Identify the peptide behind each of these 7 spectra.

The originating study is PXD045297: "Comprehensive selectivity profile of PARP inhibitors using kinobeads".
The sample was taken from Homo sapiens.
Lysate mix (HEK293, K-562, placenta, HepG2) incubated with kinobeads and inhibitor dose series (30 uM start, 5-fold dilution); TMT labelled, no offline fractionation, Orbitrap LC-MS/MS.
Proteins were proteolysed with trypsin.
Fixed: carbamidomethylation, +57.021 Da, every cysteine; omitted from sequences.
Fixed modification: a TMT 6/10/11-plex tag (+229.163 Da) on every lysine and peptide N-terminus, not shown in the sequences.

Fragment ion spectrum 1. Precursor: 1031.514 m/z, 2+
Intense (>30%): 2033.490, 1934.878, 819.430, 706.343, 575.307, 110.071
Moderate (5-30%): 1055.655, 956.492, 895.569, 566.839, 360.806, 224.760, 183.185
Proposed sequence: VMDMLHSMGPDTVVITS - 90%
Peptide ends: one end was not made by the enzyme
Peak labels: {"imm. H": 110.071, "b3": 575.307, "b4": 706.343, "b5": 819.430, "b6": 956.492}

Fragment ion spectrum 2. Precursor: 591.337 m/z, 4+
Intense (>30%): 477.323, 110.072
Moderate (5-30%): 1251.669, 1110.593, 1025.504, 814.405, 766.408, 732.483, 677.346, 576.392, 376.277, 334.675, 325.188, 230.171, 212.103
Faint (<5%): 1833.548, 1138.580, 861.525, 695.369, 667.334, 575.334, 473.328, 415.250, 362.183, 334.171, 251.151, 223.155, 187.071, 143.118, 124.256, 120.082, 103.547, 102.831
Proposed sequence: GQFDHPNIIHLEGVVTK - 99%
Peptide ends: one end was not made by the enzyme
Peak labels: {"imm. H": 110.072, "imm. F": 120.082, "int EG": 187.071, "int PN": 212.103, "int IH-CO": 223.155, "intact tag": 230.171, "int IH": 251.151, "int PNI": 325.188, "y1": 376.277, "b2": 415.250, "y2": 477.323, "int PNIIH": 575.334, "y3": 576.392, "b4": 677.346, "y5": 732.483, "b5": 814.405, "y6": 861.525, "b7": 1025.504, "a8": 1110.593, "b8": 1138.580, "b9": 1251.669}

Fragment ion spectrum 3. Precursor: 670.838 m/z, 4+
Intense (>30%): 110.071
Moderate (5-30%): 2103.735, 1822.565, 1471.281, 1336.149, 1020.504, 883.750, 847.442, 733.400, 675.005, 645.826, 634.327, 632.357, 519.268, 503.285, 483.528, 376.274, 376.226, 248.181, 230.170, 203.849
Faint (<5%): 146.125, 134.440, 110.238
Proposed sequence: CLMVTADHGPAVSGAHNTIICAR - 90%
Peptide ends: one end was not made by the enzyme
Peak labels: {"imm. H": 110.071, "intact tag": 230.170, "b2": 503.285, "y4": 519.268, "y5": 632.357, "b3": 634.327, "b4": 733.400, "y7": 847.442, "b7": 1020.504}

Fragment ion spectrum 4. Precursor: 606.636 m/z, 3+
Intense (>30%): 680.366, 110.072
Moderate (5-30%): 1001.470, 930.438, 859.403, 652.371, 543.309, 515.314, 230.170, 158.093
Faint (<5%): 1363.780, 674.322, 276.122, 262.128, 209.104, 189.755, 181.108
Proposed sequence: GQGAHHAAGQAGNEAGR - 90%
Peptide ends: one end was not made by the enzyme
Peak labels: {"imm. H": 110.072, "y1-NH3": 158.093, "int AH-CO": 181.108, "int AH": 209.104, "intact tag": 230.170, "a4": 515.314, "b4": 543.309, "a5": 652.371, "y7": 674.322, "b5": 680.366, "y9": 859.403, "y10": 930.438, "y11": 1001.470}

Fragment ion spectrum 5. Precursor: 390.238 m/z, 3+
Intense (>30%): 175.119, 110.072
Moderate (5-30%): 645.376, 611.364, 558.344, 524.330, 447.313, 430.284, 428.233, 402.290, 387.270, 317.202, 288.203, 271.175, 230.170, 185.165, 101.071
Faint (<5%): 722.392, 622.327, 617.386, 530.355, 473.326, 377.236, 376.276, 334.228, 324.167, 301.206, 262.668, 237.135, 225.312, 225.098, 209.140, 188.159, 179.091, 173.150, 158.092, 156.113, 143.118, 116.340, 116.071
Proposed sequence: SIQSHVIR - 99%
Peptide ends: one end was not made by the enzyme
Peak labels: {"imm. Q": 101.071, "imm. H": 110.072, "y1-NH3": 158.092, "y1": 175.119, "int HV-CO": 209.140, "int SH": 225.098, "intact tag": 230.170, "int HV": 237.135, "y4^2+": 262.668, "y2-NH3": 271.175, "y2": 288.203, "b1": 317.202, "int SHV": 324.167, "y3": 387.270, "a2": 402.290, "b2": 430.284, "y4": 524.330, "a3": 530.355, "b3": 558.344, "y5": 611.364, "a4": 617.386, "b4": 645.376, "y6-NH3": 722.392}

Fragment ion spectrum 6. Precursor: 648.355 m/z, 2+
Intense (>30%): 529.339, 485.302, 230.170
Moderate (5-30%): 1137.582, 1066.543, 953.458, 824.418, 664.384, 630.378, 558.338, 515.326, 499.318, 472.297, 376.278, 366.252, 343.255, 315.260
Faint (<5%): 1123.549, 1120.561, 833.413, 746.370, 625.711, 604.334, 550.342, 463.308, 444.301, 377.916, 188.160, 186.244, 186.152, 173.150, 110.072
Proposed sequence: LECNSSK - 99%
Peptide ends: one end was not made by the enzyme
Peak labels: {"intact tag": 230.170, "a1": 315.260, "b1": 343.255, "y1": 376.278, "a2": 444.301, "y2": 463.308, "b2": 472.297, "y3": 550.342, "a3": 604.334, "y4": 664.384, "b4": 746.370, "y5": 824.418, "b5": 833.413, "y6": 953.458}

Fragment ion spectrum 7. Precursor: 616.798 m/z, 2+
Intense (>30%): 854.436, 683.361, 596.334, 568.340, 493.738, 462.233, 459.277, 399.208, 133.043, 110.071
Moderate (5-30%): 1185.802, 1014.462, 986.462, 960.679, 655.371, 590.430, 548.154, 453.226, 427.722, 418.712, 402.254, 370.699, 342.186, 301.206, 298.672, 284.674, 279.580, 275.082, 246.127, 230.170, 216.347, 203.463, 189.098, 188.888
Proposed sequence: ATGHSGGGCIS - 99%
Peptide ends: one end was not made by the enzyme
Peak labels: {"imm. H": 110.071, "imm. C(cam)": 133.043, "intact tag": 230.170, "int GGC": 275.082, "b1": 301.206, "b5^2+": 342.186, "b6^2+": 370.699, "b7^2+": 399.208, "b2": 402.254, "b8-H2O^2+": 418.712, "b8^2+": 427.722, "b3": 459.277, "a4": 568.340, "b4": 596.334, "a5": 655.371, "b5": 683.361, "b8": 854.436, "a9": 986.462, "b9": 1014.462}